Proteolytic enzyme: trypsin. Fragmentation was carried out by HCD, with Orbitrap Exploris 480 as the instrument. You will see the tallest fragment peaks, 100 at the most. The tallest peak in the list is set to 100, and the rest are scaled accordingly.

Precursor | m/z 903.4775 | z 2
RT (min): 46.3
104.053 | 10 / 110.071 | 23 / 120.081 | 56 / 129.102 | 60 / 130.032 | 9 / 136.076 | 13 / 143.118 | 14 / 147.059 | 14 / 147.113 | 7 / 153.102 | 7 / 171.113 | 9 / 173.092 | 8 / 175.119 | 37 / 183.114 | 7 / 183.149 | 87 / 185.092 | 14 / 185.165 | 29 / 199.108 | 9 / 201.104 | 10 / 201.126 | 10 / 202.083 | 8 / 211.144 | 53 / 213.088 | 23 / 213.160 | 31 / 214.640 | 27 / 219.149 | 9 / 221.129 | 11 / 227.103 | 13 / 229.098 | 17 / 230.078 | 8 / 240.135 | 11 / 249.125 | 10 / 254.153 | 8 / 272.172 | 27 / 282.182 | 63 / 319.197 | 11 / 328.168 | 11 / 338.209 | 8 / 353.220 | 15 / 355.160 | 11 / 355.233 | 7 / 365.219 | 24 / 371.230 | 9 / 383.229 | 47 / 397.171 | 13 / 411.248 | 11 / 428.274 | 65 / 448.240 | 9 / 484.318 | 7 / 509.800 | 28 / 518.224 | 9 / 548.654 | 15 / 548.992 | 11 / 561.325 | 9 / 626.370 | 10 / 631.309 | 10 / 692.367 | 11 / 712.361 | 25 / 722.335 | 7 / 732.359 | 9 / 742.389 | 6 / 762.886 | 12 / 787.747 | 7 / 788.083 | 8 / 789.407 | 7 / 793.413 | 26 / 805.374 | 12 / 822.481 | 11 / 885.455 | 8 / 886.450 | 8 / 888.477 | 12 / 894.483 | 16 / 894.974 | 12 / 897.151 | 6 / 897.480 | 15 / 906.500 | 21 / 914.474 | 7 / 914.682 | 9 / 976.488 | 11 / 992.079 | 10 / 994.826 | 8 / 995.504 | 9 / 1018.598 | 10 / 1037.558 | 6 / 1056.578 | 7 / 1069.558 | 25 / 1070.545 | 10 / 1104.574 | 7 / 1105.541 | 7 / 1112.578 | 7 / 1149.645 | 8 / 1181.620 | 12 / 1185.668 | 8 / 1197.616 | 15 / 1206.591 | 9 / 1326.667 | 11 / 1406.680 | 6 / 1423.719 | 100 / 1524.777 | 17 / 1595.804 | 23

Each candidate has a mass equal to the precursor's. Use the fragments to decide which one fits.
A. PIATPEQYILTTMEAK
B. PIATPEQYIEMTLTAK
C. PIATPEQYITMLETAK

The peptide is PIATPEQYITMLETAK (C). Matched b and y ions stand at 14 for A, 15 for B and 18 for C.

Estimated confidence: confident
Fragment annotation: imm M at 104.053 | y1-H2O at 129.102 | imm Y at 136.076 | y1 at 147.113 | TP-CO internal at 171.113 | AT internal at 173.092 | a2 at 183.149 | TP internal at 199.108 | y2-NH3 at 201.126 | b2 at 211.144 | PE internal at 227.103 | b3 at 282.182 | y3 at 319.197 | PEQ internal at 355.160 | a4 at 355.233 | b4-H2O at 365.219 | b4 at 383.229 | y4 at 448.240 | PEQY internal at 518.224 | y5 at 561.325 | PEQYI internal at 631.309 | y6 at 692.367 | y12^2 at 712.361 | PEQYIT internal at 732.359 | y13^2 at 762.886 | y14-H2O^2 at 789.407 | y7 at 793.413 | y8-H2O at 888.477 | y8 at 906.500 | y9 at 1069.558 | y10 at 1197.616 | y11 at 1326.667 | y12-NH3 at 1406.680 | y12 at 1423.719 | y13 at 1524.777 | y14 at 1595.804